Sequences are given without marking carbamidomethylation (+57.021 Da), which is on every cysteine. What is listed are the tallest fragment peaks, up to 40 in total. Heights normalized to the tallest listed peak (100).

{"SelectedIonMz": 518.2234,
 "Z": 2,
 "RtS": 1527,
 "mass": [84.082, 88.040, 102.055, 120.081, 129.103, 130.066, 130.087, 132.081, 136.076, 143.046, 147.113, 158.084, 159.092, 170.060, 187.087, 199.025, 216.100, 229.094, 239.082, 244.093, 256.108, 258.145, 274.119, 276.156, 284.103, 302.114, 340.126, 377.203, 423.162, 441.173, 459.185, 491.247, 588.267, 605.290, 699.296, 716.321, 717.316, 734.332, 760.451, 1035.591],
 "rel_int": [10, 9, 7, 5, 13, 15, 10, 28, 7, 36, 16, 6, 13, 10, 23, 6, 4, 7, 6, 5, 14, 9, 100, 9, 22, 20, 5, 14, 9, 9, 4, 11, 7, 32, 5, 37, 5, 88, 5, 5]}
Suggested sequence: DWENNTEK (secure)
Matched intensity: 69%
Bond coverage: 6 of 7
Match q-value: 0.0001
Measured neutral mass: 1034.432 Da
Stretches of unproven order: D1-W2
Annotated peaks:
84.082  immonium K-17
88.040  a1
102.055  immonium E
129.103  y1-18
130.087  y1-17
147.113  y1
159.092  immonium W
216.100  internal NT
229.094  internal NN
244.093  internal EN
258.145  y2-18
274.119  a2
276.156  y2
284.103  b2-18
302.114  b2
377.203  y3
459.185  internal ENNT
491.247  y4
588.267  y5-17
605.290  y5
716.321  y6-18
734.332  y6

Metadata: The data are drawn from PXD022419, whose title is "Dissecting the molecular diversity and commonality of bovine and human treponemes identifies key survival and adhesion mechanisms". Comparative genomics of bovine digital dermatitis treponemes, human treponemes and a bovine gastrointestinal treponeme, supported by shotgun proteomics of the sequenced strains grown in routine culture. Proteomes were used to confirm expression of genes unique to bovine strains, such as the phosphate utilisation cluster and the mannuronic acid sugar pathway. Recorded for this sample: organism: Treponema phagedenis; material: cell pellet. Protein digestion was performed with trypsin. Instrument used: Q Exactive.